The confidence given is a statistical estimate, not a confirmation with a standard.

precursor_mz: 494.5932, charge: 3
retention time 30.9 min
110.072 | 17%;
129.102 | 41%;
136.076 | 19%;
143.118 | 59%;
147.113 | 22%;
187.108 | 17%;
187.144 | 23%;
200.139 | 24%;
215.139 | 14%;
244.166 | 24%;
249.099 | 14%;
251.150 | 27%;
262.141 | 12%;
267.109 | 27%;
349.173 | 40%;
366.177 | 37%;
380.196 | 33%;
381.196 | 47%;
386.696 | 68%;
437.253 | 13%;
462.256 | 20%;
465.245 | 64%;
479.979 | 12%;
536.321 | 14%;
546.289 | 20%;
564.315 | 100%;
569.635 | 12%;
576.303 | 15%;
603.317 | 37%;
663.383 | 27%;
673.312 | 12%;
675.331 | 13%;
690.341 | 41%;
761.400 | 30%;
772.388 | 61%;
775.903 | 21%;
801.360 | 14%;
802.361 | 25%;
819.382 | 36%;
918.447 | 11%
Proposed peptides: {"LHDVVVENNLSDK": "confident, 99%"}
Modified residues: none
Chemical formula: C63H104N18O23
Precursor mass error: +3.8 ppm
Intensity explained: 49%
Bonds covered: 11 of 12
Protein match: Replication factor C subunit 4 (RFC4, P35249)
Protein's organism: Homo sapiens
Residues the ladder does not order: L1-H2
Peak labels: 147.113 (y1); 262.141 (y2); 349.173 (y3); 462.256 (y4); 576.303 (y5); 690.341 (y6); 819.382 (y7); 918.447 (y8); 251.150 (b2); 366.177 (b3); 465.245 (b4); 564.315 (b5); 663.383 (b6); 129.102 (y1-H2O); 673.312 (y6-NH3); 802.361 (y7-NH3); 437.253 (a4); 536.321 (a5); 110.072 (immonium H)

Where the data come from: Sampled organism(s): Homo sapiens. Fragmented by HCD.